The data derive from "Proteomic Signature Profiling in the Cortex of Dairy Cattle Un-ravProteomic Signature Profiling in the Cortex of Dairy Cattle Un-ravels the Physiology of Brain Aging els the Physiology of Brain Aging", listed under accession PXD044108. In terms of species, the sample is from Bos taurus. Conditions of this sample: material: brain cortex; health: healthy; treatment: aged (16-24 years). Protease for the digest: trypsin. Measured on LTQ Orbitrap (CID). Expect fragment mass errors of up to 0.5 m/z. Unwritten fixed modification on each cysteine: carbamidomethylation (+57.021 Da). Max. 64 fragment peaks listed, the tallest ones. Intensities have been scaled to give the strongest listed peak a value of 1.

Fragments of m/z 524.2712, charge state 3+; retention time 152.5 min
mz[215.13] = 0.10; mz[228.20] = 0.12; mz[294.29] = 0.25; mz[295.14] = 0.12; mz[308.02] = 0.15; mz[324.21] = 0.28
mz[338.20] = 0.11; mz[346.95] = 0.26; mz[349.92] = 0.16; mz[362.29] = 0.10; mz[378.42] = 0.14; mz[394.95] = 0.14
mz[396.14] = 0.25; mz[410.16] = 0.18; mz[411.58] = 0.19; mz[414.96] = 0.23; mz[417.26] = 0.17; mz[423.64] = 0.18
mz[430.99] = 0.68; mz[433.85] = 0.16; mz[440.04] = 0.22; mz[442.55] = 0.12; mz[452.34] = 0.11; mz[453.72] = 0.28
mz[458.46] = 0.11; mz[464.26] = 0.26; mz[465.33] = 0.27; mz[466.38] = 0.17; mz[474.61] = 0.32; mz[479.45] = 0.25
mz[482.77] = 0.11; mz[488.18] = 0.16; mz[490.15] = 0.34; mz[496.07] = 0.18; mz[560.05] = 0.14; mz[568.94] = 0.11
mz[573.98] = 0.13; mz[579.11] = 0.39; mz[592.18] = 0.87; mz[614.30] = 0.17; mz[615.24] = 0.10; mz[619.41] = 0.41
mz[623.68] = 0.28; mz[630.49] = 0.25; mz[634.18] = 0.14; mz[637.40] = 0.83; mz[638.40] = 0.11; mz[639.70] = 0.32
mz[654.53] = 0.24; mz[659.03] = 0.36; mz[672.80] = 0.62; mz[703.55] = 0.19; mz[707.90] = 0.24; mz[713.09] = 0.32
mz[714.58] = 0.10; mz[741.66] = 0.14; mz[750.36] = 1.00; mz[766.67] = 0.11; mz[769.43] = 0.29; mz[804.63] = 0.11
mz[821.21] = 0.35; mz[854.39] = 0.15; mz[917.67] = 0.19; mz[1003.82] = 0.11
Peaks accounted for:
| m/z | ion |
|---|---|
| 750.36 | y6 |
| 592.18 | b5 |
| 637.40 | y5 |
| 821.21 | b7 |
| 490.15 | y8(2+) |
| 713.09 | b12(2+) |
| 639.70 | b11(2+) |
| 294.29 | y2 |
| 630.49 | b11-18(2+) |
| 440.04 | y7(2+) |
| 308.02 | b2 |
| 638.40 | y5 M+1 |
Hits:
#1 FCNGLTQIETLFK - 99%
Formula: C71H111N17O21S; Mass error: +3.6 ppm; Explained intensity: 32%; Bond coverage: 7 of 12; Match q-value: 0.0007; From protein: Creatine kinase B-type (CKB, Q5EA61); Residues: 253-265; Organism: Bos taurus; Precursor neutral mass: 1569.792 Da; Order taken from the database: F1-C2, N3-L5, E9-L11